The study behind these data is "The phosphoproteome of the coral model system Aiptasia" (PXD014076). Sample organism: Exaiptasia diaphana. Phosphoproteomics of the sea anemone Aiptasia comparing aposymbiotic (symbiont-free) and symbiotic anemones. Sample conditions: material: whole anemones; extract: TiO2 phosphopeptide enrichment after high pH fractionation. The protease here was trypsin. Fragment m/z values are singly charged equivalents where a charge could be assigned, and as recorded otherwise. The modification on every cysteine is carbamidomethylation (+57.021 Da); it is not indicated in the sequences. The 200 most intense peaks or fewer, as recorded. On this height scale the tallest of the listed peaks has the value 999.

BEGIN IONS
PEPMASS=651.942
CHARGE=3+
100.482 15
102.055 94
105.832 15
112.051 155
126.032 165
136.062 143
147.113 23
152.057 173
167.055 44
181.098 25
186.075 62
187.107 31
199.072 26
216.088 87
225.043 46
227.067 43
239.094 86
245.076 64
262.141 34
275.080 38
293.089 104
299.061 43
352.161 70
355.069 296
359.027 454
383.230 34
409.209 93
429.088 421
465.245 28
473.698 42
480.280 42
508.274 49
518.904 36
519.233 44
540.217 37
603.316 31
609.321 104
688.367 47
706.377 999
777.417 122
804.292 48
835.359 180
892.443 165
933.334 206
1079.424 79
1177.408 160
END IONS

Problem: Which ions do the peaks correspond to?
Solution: y6 = 706.377; b8 = 933.334; b8-H3PO4 = 835.359; y8 = 892.443; b10 = 1177.408; y7 = 777.417; y5 = 609.321; immonium E = 102.055; y3 = 409.209; b10-H3PO4 = 1079.424; b3 = 352.161; int. ED = 245.076; y4 = 508.274; b7 = 804.292; y6-H2O = 688.367; int. ED-H2O = 227.067; b10-H3PO4++ = 540.217; y2 = 262.141; a2 = 187.107; b4 = 465.245; y1 = 147.113

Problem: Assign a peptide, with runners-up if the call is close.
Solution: DVHLS[+79.9663]DGEEDAPTVFDK [near certain]

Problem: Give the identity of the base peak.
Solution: For m/z 706.377, the assignment is y6: the last 6 residues (PTVFDK), charge 1+.

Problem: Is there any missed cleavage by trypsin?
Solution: Missed cleavages: none.

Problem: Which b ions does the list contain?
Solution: b3, b4, b7, b8 and b10.